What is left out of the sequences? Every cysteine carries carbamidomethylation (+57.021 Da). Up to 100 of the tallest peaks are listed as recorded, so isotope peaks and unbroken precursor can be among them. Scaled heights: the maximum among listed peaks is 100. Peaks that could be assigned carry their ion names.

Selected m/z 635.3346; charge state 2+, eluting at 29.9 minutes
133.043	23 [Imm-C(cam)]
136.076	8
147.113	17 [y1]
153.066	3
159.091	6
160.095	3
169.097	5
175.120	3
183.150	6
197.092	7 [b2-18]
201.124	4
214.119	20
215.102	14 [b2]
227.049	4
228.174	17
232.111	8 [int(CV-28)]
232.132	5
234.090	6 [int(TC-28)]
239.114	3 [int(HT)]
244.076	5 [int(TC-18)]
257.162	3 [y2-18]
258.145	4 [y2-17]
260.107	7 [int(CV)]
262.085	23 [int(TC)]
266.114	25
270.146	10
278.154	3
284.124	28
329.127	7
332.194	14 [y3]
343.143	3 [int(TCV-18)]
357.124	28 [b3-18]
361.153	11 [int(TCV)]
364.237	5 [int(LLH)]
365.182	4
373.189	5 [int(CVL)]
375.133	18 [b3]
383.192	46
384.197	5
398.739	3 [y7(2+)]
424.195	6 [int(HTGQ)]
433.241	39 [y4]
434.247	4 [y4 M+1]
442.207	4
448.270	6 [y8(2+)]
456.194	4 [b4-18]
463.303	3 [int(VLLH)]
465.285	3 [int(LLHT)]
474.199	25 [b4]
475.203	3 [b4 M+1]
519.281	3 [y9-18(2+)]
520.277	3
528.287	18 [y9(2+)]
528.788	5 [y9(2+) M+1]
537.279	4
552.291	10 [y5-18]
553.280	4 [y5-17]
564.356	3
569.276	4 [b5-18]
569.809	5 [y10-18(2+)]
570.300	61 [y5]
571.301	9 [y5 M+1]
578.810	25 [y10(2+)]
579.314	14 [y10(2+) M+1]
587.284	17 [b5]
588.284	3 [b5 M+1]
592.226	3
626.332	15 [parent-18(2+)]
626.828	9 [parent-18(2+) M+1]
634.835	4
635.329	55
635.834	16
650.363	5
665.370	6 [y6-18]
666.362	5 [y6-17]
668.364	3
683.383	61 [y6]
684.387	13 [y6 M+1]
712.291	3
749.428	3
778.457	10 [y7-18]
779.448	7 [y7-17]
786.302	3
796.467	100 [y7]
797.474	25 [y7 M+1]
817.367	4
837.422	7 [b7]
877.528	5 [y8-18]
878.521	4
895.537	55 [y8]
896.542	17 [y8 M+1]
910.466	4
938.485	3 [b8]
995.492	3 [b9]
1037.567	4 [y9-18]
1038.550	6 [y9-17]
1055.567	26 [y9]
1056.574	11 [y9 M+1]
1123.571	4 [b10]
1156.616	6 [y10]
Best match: [+42.0106]-ATCVLLHTGQK
Match probability: 0.99
Competing matches: -
Mods: acetylation on the N-terminus
Elemental formula: C54H92N16O17S
Theoretical neutral mass: 1268.6547 Da
Explained intensity: 73%
Precursor neutral mass: 1268.655 Da
Residues whose order the peaks leave open: none

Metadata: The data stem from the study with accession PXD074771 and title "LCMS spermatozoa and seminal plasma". Sample: Equus caballus. The digest was prepared with trypsin. The measurements used Q Exactive HF as the mass spectrometer and HCD for fragmentation.